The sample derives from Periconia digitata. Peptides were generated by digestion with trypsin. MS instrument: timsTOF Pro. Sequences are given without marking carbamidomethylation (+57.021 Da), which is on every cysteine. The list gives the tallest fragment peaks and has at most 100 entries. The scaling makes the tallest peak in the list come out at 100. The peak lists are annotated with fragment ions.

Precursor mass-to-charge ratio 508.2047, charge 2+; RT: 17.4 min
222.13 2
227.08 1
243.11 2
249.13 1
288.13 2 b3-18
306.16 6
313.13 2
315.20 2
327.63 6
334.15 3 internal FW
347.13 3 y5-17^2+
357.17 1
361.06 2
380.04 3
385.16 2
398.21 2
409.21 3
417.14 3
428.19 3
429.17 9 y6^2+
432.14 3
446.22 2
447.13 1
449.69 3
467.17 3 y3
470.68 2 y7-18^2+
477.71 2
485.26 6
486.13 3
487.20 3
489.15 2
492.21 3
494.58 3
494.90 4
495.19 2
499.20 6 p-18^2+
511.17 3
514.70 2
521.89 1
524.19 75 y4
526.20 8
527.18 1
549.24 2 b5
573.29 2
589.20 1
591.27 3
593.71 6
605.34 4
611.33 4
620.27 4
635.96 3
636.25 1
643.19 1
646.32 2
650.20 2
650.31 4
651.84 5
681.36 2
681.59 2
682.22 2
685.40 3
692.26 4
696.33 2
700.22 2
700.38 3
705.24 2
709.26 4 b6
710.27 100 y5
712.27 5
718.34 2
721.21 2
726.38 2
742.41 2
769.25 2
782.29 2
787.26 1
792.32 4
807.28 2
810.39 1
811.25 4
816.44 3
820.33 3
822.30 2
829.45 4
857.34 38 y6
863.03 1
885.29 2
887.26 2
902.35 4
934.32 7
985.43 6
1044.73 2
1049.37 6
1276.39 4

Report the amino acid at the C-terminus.
Lysine, written K.

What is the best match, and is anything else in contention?
- GTFWGCCK, probability 90%

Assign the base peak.
m/z 710.27 is y5: the last 5 residues (WGCCK), charge 1+.

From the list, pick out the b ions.
b5 and b6.

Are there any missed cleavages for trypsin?
It has none.